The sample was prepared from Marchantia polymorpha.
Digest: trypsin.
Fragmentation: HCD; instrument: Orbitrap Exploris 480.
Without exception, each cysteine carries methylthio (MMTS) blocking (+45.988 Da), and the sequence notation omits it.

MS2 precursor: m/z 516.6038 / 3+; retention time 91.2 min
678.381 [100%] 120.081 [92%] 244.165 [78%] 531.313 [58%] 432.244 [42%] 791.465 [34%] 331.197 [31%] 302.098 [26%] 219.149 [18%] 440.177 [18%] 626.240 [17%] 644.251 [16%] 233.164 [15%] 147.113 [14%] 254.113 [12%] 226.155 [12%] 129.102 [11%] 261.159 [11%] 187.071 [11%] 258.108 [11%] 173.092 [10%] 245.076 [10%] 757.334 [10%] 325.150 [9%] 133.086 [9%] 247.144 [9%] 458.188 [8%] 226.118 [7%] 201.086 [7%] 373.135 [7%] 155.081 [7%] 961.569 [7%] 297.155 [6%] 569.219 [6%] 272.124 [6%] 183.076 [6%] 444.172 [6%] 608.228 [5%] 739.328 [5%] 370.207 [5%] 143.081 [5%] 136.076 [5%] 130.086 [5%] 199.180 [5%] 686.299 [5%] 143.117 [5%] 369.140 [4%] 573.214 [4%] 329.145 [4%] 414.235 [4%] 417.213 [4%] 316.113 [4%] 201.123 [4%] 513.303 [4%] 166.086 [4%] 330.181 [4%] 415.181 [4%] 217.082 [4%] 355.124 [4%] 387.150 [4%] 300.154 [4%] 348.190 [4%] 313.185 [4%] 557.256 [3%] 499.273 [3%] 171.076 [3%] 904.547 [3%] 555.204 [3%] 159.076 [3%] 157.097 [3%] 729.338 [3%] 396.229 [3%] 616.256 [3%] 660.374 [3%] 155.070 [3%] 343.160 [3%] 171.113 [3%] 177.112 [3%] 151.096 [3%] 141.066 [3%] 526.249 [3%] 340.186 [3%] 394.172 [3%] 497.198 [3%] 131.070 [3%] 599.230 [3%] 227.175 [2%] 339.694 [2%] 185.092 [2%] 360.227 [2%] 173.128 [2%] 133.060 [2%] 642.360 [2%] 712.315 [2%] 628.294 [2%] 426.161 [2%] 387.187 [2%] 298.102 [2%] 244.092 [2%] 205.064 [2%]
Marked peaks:
- y1 +K, 147.113
- y2 +P, 244.165
- y3 +S, 331.197
- y4 +T, 432.244
- y5 +V, 531.313
- y6 +F, 678.381
- y6^2, 339.694
- y7 +L, 791.465
- y8 +L, 904.547
- y9 +G, 961.569
- b2 +EA, 201.086
- b3 +A, 272.124
- b4 +A, 343.160
- b5 +D, 458.188
- b7 +EG, 644.251
- b8 +L, 757.334
- y1-H2O, 129.102
- y1-NH3, 130.086
- y2-H2O, 226.155
- y3-H2O, 313.185
- y3-H2O^2, 157.097
- y4-H2O, 414.235
- y5-H2O, 513.303
- y6-H2O, 660.374
- b2-H2O, 183.076
- b3-H2O, 254.113
- b4-H2O, 325.150
- b5-H2O, 440.177
- b6-H2O, 569.219
- b7-H2O, 626.240
- b8-H2O, 739.328
- a2, 173.092
- a7, 616.256
- a8, 729.338
- internal AA, 143.081
- internal GL-CO, 143.117
- internal AD-CO, 159.076
- internal GL, 171.113
- internal VT-CO, 173.128
- internal SP, 185.092
- internal AD, 187.071
- internal LL-CO, 199.180
- internal VT, 201.123
- internal DE-CO, 217.082
- internal FV-CO, 219.149
- internal LL, 227.175
- internal LF-CO, 233.164
- internal DE, 245.076
- internal FV, 247.144
- internal AAD, 258.108
- internal LF, 261.159
- internal ADE-H2O, 298.102
- internal EGL, 300.154
- internal DEG, 302.098
- internal ADE, 316.113
- internal AAAD, 329.145
- internal FVT-H2O, 330.181
- internal FVT, 348.190
- internal LFV, 360.227
- internal ADEG, 373.135
- internal AADE, 387.150
- internal DEGL, 415.181
- immonium F, 120.081
Sequence: EAAADEGLLFVTSPK (very high)
Modified residues: none; Elemental formula: C69H110N16O24; Share of listed intensity explained: 86%; Cleavages seen: 13 of 14; Source protein: Lipoyl-binding domain-containing protein (AXG93_2210s1080, A0A176VWN7); Location: 191-205; Organism: Marchantia polymorpha; Neutral mass: 1546.790 Da; Peptide ends: one end was not made by the enzyme; Order not fixed by the main ion series: E1-A2